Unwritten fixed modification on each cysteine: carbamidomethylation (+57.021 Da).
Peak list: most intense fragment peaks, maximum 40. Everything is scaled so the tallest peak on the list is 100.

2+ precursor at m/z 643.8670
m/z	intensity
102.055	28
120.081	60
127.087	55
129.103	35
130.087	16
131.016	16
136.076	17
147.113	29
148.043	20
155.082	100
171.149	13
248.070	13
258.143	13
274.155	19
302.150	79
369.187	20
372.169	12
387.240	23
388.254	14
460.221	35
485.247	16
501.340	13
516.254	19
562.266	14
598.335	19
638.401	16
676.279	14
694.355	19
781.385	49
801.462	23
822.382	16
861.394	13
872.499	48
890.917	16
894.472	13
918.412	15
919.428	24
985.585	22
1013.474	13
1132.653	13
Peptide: GPFIAYHLLQK (prob. 99%)
PTMs: none | Chemical formula: C63H95N15O14 | Mass error: +0.9 ppm | Matched intensity: 59% | Bonds covered: 8 of 10 | Source protein: Small ribosomal subunit protein uS19c (rps19, D1J748) | Location: 8-18 | Organism: Ectocarpus siliculosus | Stretches of unproven order: G1-P2, L9-Q10
Explained peaks: 155.082 is b2; 302.150 is b3; 120.081 is imm(F); 127.087 is a2; 872.499 is y7; 129.103 is y1-H2O; 147.113 is y1; 801.462 is y6; 985.585 is y8; 274.155 is a3; 136.076 is imm(Y); 485.247 is internal IAYH; 638.401 is y5; 130.087 is y1-NH3; 388.254 is y3; 258.143 is y2-NH3; 1132.653 is y9; 501.340 is y4; 372.169 is internal AYH

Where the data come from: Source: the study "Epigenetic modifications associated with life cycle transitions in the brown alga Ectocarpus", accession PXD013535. This sample is of Ectocarpus siliculosus origin. The sample: strain: Ec32; material: histones from isolated nuclei; extract: acid-extracted histones, SDS-PAGE gel band, protease digest. Proteolysis was carried out with trypsin. How were the spectra acquired? On Q Exactive HF-X, using HCD.